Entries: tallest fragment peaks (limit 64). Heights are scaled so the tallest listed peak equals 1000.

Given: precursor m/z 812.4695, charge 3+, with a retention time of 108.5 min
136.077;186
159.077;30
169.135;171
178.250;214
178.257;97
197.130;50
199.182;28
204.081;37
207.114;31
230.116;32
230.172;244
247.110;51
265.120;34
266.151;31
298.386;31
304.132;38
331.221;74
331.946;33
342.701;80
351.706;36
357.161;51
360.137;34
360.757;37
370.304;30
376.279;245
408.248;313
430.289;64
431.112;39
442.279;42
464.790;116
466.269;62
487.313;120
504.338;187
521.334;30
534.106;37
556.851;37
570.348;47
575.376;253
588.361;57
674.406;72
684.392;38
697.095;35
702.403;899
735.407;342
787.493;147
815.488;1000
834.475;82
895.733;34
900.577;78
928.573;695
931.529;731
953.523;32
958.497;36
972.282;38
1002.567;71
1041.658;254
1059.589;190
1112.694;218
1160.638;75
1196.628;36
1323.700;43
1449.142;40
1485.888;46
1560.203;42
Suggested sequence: [TMT6plex]-TVGTNLLLAYTGAPVC[Carbamidomethyl]AQK[TMT6plex], probability 0.99
Precursor mass error: +8.5 ppm; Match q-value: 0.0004; Source protein: DNA mismatch repair protein MutS domain protein (Dhaf_3595, B8FQS5); Species: Desulfitobacterium hafniense; Residues the ladder does not order: none
Annotated peaks:
136.077;186 = Y immonium
159.077;30 = GT internal
169.135;171 = PV-CO internal
178.250;214 = ?
178.257;97 = ?
197.130;50 = PV internal
199.182;28 = ?
204.081;37 = ?
207.114;31 = ?
230.116;32 = TGA internal
230.172;244 = cleaved tag
247.110;51 = YT-H2O internal
265.120;34 = YT internal
266.151;31 = ?
298.386;31 = ?
304.132;38 = ?
331.221;74 = b1
331.946;33 = ?
342.701;80 = ?
351.706;36 = ?
357.161;51 = PVC[Carbamidomethyl] internal
360.137;34 = C[Carbamidomethyl]AQ internal
360.757;37 = ?
370.304;30 = ?
376.279;245 = y1
408.248;313 = ?
430.289;64 = b2
431.112;39 = ?
442.279;42 = ?
464.790;116 = ?
466.269;62 = y6^2
487.313;120 = b3
504.338;187 = y2
521.334;30 = ?
534.106;37 = ?
556.851;37 = ?
570.348;47 = b4-H2O
575.376;253 = y3
588.361;57 = b4
674.406;72 = a5
684.392;38 = b5-H2O
697.095;35 = ?
702.403;899 = b5
735.407;342 = y4
787.493;147 = a6
815.488;1000 = b6
834.475;82 = y5
895.733;34 = ?
900.577;78 = a7
928.573;695 = b7
931.529;731 = y6
953.523;32 = ?
958.497;36 = ?
972.282;38 = ?
1002.567;71 = y7
1041.658;254 = b8
1059.589;190 = y8
1112.694;218 = b9
1160.638;75 = y9
1196.628;36 = ?
1323.700;43 = y10
1449.142;40 = ?
1485.888;46 = ?
1560.203;42 = ?

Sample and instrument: The biological source of the sample is Desulfitobacterium hafniense DCB-2. Recorded for this sample: strain: DCB-2; material: cells; extract: OFF-Gel peptide fraction; fraction: 12. Proteolysis was carried out with trypsin. Measured on Orbitrap Fusion Lumos (HCD).